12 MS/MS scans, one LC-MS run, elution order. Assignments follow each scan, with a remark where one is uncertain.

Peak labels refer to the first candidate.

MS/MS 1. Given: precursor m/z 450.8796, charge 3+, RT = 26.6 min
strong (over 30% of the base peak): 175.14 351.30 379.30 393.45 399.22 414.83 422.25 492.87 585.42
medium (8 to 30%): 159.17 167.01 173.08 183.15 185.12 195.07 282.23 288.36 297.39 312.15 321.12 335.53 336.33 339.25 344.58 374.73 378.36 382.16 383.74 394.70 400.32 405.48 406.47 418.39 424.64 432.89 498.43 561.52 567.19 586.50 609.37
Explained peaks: y1 (175.14) | y2 (312.15) | y3 (399.22) | y4 (498.43) | y5 (585.42) | y7^2 (379.30) | y9^2 (492.87) | y10^2 (561.52) | b2 (173.08) | b8^2 (383.74) | y3-NH3 (382.16) | b9-H2O^2 (418.39) | b8-H2O^2 or y10^3 (374.73) | y3 M+1 (400.32) | y5 M+1 (586.50)
ID: GDGHARGDSVSHR (confidence 0.99)
Mods: none | Elemental formula: C52H83N23O20 | Calculated mass: 1349.6185 Da | Termini: one end was not made by the enzyme

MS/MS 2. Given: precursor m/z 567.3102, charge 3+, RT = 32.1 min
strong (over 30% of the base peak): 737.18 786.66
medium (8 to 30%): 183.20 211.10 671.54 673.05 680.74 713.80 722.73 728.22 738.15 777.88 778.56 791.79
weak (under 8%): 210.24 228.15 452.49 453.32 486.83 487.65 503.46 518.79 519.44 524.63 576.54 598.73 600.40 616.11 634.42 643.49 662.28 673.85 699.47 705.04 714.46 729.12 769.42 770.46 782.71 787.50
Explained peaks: no assignments
ID: no peptide assigned

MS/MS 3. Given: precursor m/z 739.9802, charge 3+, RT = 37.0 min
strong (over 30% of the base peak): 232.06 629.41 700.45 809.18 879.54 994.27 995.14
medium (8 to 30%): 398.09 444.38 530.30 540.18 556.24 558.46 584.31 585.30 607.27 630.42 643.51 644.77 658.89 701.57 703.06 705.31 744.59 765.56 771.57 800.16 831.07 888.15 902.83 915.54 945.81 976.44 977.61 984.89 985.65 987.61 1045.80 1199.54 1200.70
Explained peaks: y2 (232.06) | y4 (444.38) | y5 (558.46) | y6 (629.41) | y7 (700.45) | y13^2 (809.18) | y17^2 (987.61) | y17^3 (658.89) | b14^2 (831.07) | b15^2 (888.15) | b17^2 (994.27) | b5-H2O (398.09) | b6-H2O (584.31) | b6-H2O M+1 (585.30) | y6 M+1 (630.42) | y7 M+1 (701.57)
ID: EDGGGWWYNRC(+57.02)HAANPN(+0.98)GR (confidence 0.90)
Mods: carbamidomethylation on C11 and deamidation on N17 | Elemental formula: C94H128N32O30S | Calculated mass: 2216.9195 Da

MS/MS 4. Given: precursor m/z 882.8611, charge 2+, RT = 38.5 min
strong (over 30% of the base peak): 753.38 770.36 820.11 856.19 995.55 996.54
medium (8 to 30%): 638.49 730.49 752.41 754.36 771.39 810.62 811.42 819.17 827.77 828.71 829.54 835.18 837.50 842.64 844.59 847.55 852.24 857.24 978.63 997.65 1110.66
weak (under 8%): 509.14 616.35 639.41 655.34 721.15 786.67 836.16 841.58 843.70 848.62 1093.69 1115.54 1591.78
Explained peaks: y4 (638.49) | y8 (995.55) | y9 (1110.66) | y13^2 (819.17) | b5 (655.34) | b6 (770.36) | y8-NH3 (978.63) | y9-NH3 (1093.69) | b6-H2O (752.41) | b6-NH3 (753.38) | b6-NH3 M+1 (754.36) | b6 M+1 (771.39) | y8 M+1 (996.54)
ID: QC(+57.02)SKEDGGGWWYNR + a sodium ion in place of a proton (+21.982 Da) (site open) (confidence 0.40)

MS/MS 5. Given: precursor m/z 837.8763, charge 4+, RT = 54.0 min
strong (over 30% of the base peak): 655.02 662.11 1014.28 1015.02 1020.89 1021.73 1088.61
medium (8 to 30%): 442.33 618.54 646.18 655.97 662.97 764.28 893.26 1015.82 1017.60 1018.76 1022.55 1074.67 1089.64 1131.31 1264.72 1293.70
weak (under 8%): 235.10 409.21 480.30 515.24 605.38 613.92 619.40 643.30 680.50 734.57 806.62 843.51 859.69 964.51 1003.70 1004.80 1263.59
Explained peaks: no assignments
ID: not identified

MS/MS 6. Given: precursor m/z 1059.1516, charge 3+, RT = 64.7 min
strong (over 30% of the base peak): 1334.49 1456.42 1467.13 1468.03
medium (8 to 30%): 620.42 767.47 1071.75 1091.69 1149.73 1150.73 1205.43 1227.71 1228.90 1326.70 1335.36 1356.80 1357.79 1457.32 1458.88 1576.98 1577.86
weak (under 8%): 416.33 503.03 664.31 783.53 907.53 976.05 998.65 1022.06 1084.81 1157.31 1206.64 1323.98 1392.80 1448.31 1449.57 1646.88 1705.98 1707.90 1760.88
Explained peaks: y11 (1392.80) | y20^2 (1205.43) | b5 (620.42) | b6 (767.47) | b10 (1227.71) | b11 (1356.80) | b24^2 (1467.13) | y22-H2O^2 (1334.49) | b18-H2O^2 (1091.69) | b11 M+1 (1357.79)
ID: HQPQEFPTYVEPTNDEIC(+71.04)EAFRNDPK (confidence 0.35)

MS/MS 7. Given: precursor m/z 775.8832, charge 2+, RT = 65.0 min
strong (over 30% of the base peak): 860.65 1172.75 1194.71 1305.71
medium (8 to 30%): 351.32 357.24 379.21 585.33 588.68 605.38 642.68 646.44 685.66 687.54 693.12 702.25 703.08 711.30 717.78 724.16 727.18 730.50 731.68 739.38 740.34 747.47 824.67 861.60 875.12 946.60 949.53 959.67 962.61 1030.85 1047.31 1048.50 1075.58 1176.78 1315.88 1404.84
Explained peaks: no assignments
ID: unassigned

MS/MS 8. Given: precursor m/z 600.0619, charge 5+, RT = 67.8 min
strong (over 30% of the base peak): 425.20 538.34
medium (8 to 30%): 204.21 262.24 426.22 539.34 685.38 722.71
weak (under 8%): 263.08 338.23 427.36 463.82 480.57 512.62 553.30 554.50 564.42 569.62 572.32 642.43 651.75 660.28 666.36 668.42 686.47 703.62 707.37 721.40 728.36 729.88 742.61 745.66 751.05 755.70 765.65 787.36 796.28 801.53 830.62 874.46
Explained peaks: y2 (262.24) | y3 (425.20) | y4 (538.34) | y5 (685.38) | y12^2 (722.71) | y3-H2O^2 (204.21) | b3-NH3 (338.23) | b5-H2O (553.30) | y3 M+1 (426.22) | y4 M+1 (539.34)
ID: QPESEDKYGTTTSQLDADGSYFLYSR, carrying a potassium ion in place of a proton (+37.956 Da) at an undetermined site (confidence 0.40)

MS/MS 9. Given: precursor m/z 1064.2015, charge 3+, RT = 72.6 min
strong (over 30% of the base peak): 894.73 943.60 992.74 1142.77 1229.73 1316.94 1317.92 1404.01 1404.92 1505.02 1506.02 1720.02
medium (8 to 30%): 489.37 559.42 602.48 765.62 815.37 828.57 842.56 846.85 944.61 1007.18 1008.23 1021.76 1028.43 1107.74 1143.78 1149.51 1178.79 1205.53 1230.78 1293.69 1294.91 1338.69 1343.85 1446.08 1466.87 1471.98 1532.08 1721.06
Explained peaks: y4 (489.37) | y5 (602.48) | y6 (765.62) | y7 (894.73) | y9 (1142.77) | y10 (1229.73) | y11 (1316.94) | y12 (1404.01) | y13 (1505.02) | y15 (1720.02) | b5 (559.42) | b7 (828.57) | b23^2 (1294.91) | a12 (1343.85) | y9 M+1 (1143.78) | y10 M+1 (1230.78) | y11 M+1 (1317.92) | y12 M+1 (1404.92) | y13 M+1 (1506.02) | y15 M+1 (1721.06)
ID: KSVEDLRNNVESVSQTSSSTFEYITQLK isolated at M+1 (confidence 0.50); alternatively KSVEDLRN(+0.98)NVESVSQTSSSTFEYITQLK (confidence 0.15); alternatively KSVEDLRNN(+0.98)VESVSQTSSSTFEYITQLK (confidence 0.15)

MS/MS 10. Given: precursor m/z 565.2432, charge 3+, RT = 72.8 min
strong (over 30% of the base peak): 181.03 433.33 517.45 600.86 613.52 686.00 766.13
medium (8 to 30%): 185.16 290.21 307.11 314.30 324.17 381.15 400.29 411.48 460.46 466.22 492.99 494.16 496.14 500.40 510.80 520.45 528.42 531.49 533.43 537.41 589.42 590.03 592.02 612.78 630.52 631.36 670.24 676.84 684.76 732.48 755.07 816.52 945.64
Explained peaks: no assignments
ID: unassigned

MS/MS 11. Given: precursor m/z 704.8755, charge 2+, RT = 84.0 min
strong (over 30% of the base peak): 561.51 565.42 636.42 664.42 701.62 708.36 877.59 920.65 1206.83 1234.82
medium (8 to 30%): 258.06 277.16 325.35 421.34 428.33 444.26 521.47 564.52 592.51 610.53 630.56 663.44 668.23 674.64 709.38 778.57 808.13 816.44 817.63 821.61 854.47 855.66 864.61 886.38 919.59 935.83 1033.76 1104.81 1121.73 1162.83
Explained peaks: no assignments
ID: none found

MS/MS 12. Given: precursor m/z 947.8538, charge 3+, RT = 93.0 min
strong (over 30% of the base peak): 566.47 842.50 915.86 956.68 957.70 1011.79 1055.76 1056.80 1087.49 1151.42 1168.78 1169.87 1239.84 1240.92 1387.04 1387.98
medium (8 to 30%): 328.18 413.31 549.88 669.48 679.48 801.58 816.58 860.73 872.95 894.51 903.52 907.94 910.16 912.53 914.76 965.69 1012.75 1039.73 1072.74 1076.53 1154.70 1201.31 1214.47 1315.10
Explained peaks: y5 (566.47) | y6 (679.48) | y7 (842.50) | y8 (956.68) | y9 (1055.76) | y10 (1168.78) | y11 (1239.84) | y12 (1387.04) | y16^2 (915.86) | y19^2 (1087.49) | y20^2 (1151.42) | y23^2 (1315.10) | y24^3 (910.16) | b3 (328.18) | b9 (1011.79) | b14^2 (801.58) | b12-H2O^2 (669.48) | b19-H2O^2 (1072.74) | y8 M+1 (957.70) | b9 M+1 (1012.75) | y9 M+1 (1056.80) | y10 M+1 (1169.87) | y11 M+1 (1240.92) | y12 M+1 (1387.98)
ID: IVDLVKDLDQDTVFALVNYISFKGK isolated at M+1 (confidence 0.65); alternatively IVDLVKDLDQDTVFALVN(+0.98)YISFKGK (confidence 0.20); alternatively IVDLVKDLDQ(+0.98)DTVFALVNYISFKGK (confidence 0.10)

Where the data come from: This sample is of Ovis aries origin. Granulosa cells lysed in SDS buffer; 50 µg protein run on SDS-PAGE, cut into 4 strips, in-gel reduced, alkylated, trypsin digested, C18 cleaned; nanoLC (C18, 90 min gradient) on LTQ Orbitrap Velos Pro, positive DDA top-20 CID. Sample conditions: strain: Ile-de-France; material: granulosa cells from preovulatory follicles; fraction: gel band 2. Digest: trypsin. Instrument: LTQ Orbitrap Velos. MS2 resolution: low (0.5 m/z tolerance).